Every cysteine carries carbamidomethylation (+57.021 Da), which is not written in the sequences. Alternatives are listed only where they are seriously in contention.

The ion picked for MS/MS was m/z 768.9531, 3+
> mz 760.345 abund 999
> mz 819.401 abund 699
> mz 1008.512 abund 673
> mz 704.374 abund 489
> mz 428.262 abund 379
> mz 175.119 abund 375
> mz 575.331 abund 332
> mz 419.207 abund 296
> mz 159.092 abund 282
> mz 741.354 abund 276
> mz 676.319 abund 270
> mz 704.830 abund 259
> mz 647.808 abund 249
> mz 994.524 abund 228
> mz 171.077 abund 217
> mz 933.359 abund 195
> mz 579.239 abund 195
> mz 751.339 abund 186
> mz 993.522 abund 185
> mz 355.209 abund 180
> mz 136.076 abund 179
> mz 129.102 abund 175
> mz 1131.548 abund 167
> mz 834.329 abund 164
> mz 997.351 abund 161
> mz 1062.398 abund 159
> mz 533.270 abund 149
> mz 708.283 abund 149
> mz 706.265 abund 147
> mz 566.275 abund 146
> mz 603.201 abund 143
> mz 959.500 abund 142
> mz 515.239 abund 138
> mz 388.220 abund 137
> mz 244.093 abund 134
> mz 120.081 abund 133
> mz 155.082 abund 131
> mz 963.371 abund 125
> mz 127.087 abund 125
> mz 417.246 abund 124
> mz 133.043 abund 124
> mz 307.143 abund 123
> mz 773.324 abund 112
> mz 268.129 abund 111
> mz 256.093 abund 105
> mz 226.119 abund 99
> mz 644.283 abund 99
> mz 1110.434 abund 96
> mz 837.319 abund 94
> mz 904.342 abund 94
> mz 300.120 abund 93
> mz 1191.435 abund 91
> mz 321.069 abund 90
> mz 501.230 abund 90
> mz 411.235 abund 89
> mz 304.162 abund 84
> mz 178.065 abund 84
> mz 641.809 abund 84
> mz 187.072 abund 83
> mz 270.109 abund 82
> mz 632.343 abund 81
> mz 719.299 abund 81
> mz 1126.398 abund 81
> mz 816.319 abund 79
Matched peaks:
133.04  a1
159.09  Imm-W
175.12  y1
321.07  b2
355.21  y3-CH4SO
419.21  y3
515.24  y4-CH4SO
579.24  y4
644.28  y5-CH4SO
706.27  b7
708.28  y5
773.32  y6-CH4SO
837.32  y6
933.36  y7-CH4SO
997.35  y7
1062.40  y8-CH4SO
1126.40  y8
1191.44  y9-CH4SO
Hits:
- CCSVGAAWGTEECEECPM[Oxidation]R (0.70)
- CCSVGAAWGTEECEECP[Oxidation]MR (0.25)
Localization is not certain.
Neutral mass: 2303.837 Da

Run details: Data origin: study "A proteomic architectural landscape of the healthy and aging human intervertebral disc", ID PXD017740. The sample was obtained from Homo sapiens. The digest was prepared with trypsin. Mass spectrometer Orbitrap Fusion Lumos, fragmentation HCD.